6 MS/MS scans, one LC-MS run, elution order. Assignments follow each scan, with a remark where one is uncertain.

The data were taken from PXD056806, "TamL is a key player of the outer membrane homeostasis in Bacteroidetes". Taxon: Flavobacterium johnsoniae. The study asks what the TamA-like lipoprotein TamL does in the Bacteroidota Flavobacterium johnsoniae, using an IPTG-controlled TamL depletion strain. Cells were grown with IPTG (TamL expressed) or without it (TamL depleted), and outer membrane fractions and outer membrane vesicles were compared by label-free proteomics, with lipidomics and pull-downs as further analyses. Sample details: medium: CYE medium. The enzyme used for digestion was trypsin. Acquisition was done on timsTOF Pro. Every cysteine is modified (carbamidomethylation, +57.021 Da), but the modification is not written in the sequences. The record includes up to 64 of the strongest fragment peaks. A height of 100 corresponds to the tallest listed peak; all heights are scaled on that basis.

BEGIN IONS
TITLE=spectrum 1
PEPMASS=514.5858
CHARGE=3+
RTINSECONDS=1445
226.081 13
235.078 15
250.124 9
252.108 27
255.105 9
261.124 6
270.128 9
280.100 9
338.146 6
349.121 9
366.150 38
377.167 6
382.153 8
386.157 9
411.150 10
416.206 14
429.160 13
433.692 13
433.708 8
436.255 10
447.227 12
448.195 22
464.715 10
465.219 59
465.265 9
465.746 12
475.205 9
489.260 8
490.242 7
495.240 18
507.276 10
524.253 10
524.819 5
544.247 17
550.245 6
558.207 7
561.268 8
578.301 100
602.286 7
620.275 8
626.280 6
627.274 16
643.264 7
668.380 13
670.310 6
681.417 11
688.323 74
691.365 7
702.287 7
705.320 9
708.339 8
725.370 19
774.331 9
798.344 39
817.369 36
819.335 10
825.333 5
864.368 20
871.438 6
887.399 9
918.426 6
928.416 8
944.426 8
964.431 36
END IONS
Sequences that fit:
#1 NHNVIFENSAEAS[-18.0106]K (confidence 0.40)
#2 NHNVIFENSAE[-18.0106]ASK (confidence 0.25)
#3 NHNVIFENS[-18.0106]AEASK (confidence 0.20)
The fragments leave the site open.
Taxon: Flavobacterium johnsoniae
Peaks accounted for under the best match: b2-NH3 at 235.08 | b2 at 252.11 | b3-NH3 at 349.12 | b3 at 366.15 | b4-NH3 at 448.20 | b4 at 465.22 | b5 at 578.30 | y7-H2O at 670.31 | y7 at 688.32 | b6-NH3 at 708.34 | b6 at 725.37 | y8 at 817.37 | y9 at 964.43

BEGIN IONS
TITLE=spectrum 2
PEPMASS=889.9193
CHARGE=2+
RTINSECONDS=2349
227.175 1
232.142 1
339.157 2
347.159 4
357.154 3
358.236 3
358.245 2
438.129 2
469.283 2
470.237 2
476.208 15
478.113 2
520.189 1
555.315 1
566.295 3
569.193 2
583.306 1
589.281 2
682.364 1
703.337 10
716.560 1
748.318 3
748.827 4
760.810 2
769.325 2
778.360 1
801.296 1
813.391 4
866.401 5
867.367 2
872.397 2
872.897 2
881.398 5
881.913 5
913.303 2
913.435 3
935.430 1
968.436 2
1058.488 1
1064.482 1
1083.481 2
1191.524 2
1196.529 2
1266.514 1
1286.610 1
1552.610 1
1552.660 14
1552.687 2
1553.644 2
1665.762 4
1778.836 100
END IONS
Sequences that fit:
#1 LIGGQNNDTYNIEN[+0.9840]GR (confidence 0.95)
Monoisotopic mass: 1777.8231 Da
Peaks accounted for: b2 at 227.18 | y2 at 232.14 | int. QNN at 357.15 | b5 at 469.28 | y4 at 476.21 | b6-NH3 at 566.30 | y6 at 703.34 | y13^2+ at 748.32 | y7 at 866.40 | prec-NH3^2+ at 881.40 | b9 at 913.44 | b10-H2O at 1058.49 | y9-H2O at 1064.48 | y10 at 1196.53 | b12-NH3 at 1286.61 | y14 at 1552.66 | y15 at 1665.76 | prec at 1778.84

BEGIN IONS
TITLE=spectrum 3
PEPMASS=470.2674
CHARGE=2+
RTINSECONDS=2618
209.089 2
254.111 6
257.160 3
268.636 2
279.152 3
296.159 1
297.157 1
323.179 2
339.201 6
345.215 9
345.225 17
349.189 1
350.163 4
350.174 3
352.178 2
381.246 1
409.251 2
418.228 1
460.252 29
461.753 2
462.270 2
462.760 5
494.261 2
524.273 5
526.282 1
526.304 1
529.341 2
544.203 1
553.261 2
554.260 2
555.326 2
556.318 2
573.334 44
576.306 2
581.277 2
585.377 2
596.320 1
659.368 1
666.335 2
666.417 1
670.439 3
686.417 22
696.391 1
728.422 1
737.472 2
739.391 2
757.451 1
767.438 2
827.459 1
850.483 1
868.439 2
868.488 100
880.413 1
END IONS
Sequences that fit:
#1 AQ[-17.0265]ALLDAVR (confidence 0.75)
Peaks accounted for: b3 at 254.11 | y2-NH3 at 257.16 | int. Q[-17.0265]AL at 296.16 | y3 at 345.23 | b4-H2O at 349.19 | b4-NH3 at 350.17 | y4 at 460.25 | prec-NH3^2+ at 461.75 | b5-H2O at 462.27 | y5-H2O at 555.33 | y5-NH3 at 556.32 | y5 at 573.33 | b7 at 666.34 | y6 at 686.42 | y7 at 757.45 | y8-H2O at 850.48 | y8 at 868.49

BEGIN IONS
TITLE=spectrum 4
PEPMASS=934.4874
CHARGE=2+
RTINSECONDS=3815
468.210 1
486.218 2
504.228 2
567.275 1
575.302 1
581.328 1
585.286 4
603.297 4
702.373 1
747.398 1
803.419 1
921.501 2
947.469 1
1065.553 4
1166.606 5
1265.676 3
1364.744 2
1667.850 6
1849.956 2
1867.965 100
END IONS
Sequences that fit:
#1 TVSSEVVTGSPDKSTFVK (confidence 0.90)
Monoisotopic mass: 1866.9575 Da
Taxon: Flavobacterium johnsoniae
Peaks accounted for: b5-H2O at 486.22 | b5 at 504.23 | y11-NH3^2+ at 575.30 | y5 at 581.33 | b6-H2O at 585.29 | b6 at 603.30 | b7 at 702.37 | y14^2+ at 747.40 | b8 at 803.42 | y8 at 921.50 | b10 at 947.47 | y10 at 1065.55 | y11 at 1166.61 | y12 at 1265.68 | y13 at 1364.74 | y16 at 1667.85 | prec at 1867.97

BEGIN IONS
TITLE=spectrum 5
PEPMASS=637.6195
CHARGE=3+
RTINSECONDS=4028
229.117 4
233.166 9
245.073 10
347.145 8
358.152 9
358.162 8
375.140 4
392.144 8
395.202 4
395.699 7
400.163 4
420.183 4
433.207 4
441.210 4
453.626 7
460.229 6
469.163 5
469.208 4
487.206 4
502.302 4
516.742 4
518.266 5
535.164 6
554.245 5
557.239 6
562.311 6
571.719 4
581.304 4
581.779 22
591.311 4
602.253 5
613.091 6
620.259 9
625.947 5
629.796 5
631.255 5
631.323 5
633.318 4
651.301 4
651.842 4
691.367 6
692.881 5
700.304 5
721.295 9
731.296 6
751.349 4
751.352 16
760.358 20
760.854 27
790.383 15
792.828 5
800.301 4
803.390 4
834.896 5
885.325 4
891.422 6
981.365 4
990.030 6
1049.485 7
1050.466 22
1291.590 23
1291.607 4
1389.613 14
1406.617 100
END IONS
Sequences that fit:
#1 EDFLDEIGDSHFSSNAK (confidence 0.90)
Monoisotopic mass: 1909.8330 Da
Taxon: Flavobacterium johnsoniae
Peaks accounted for: int. LD at 229.12 | b2 at 245.07 | int. LDE at 358.16 | b3 at 392.14 | y7^2+ at 395.70 | y11^2+ at 581.78 | b5-H2O at 602.25 | b5 at 620.26 | b6-H2O at 731.30 | y14-H2O^2+ at 751.35 | y14^2+ at 760.36 | y14^2+ M+1 at 760.85 | y7 at 790.38 | y10 at 1049.49 | y12 at 1291.59 | y13-NH3 at 1389.61 | y13 at 1406.62

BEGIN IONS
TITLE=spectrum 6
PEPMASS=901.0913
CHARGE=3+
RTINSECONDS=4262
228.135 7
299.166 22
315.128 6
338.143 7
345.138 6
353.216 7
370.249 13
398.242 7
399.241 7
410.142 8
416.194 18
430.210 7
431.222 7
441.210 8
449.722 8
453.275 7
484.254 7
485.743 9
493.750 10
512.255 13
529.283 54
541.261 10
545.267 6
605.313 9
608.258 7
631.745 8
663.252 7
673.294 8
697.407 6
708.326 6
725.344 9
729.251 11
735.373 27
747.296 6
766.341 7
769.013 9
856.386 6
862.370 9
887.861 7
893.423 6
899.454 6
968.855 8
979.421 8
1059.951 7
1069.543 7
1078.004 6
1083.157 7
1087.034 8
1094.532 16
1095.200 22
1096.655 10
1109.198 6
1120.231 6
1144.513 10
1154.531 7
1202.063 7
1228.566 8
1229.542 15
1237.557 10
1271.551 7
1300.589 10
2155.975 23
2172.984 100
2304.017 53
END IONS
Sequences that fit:
#1 INAVMPDGTAVTTMDAQSYYT[-18.0106]TVGGR (confidence 0.20)
#2 INAVMPDGTAVTTMDAQSYYTT[-18.0106]VGGR (confidence 0.20)
The fragments leave the site open.
Peaks accounted for under the best match: b2 at 228.14 | b3 at 299.17 | int. DAQ at 315.13 | int. DGTA at 345.14 | b4 at 398.24 | int. NAVM at 416.19 | y8-NH3^2+ at 441.21 | y8^2+ at 449.72 | b5-NH3 at 512.26 | b5 at 529.28 | int. PDGTAV at 541.26 | y7 at 735.37 | y14^2+ at 766.34 | y17-NH3^2+ at 893.42 | b11 at 1069.54 | y21-H2O^2+ at 1078.00 | y23^2+ at 1202.06 | y24-H2O^2+ at 1228.57 | y24^2+ at 1237.56 | y21-NH3 at 2155.98 | y21 at 2172.98 | y22 at 2304.02